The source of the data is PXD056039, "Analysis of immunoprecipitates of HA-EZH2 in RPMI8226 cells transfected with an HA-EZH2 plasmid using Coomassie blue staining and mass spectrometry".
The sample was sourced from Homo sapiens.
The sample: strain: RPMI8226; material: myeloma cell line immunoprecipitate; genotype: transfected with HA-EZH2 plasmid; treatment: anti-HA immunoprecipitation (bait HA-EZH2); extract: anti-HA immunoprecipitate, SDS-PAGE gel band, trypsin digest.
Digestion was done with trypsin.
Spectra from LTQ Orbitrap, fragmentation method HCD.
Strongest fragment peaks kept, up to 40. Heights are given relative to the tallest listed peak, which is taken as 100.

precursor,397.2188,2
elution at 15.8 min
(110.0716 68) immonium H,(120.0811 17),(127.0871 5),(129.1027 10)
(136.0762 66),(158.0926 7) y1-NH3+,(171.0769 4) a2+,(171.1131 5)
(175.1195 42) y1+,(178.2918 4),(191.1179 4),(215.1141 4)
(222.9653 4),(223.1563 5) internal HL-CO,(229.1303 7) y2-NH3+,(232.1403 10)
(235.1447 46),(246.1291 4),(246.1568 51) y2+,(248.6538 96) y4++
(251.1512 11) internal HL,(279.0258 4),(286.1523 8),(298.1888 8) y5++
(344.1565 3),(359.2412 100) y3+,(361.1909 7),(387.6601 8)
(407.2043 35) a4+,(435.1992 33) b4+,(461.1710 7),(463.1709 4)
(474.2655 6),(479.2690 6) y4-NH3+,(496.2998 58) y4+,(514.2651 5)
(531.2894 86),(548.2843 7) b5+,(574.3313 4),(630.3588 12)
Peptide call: (pyro)-QSVHLAR (prob. 0.99)
Mods: cyclisation to pyroglutamate on the N-terminus | Elemental formula: C34H56N12O10 | Monoisotopic mass: 792.4242 Da | Mass error: -1.5 ppm | Matched intensity: 62% | Backbone bonds with an ion: 5 of 6 | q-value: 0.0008 | Species: Homo sapiens | Residues the ladder does not order: Q1-S2